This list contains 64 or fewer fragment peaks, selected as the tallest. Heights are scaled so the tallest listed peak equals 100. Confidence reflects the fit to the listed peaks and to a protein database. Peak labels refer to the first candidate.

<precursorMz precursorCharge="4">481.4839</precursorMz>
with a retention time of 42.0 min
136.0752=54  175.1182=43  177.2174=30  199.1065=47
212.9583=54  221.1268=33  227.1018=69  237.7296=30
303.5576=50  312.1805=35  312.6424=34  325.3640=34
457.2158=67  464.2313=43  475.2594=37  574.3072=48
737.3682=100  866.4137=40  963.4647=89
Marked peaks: 175.1182 is y1 | 312.1805 is y2 | 574.3072 is y4 | 737.3682 is y5 | 866.4137 is y6 | 963.4647 is y7 | 457.2158 is b4 | 312.6424 is b6-NH3^2 | 199.1065 is int(PE-CO) | 227.1018 is int(PE) | 136.0752 is Imm-Y
Proposed peptide: ADRNPSATFPEYYVHR
Estimated confidence: good, 90%
Lower-ranked matches: n/a
Modifications: none | Monoisotopic mass: 1921.9071 Da | Precursor mass error: -0.3 ppm | Explained intensity: 67% | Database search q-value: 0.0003 | Protein match: UDP-N-acetylglucosamine transferase subunit ALG14 (ALG14, A0A3Q1MW72) | Protein's organism: Bos taurus | Order taken from the database: A1-N4, P5-F9, Y13-V14

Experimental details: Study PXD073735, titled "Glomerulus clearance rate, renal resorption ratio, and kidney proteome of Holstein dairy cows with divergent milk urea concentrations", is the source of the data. Organism of origin: Bos taurus. The sample: strain: German Holstein; material: kidney cortex and medulla; medium: total mixed ration, 15% crude protein. Protease for the digest: trypsin. Mass spectrometer: Q Exactive HF.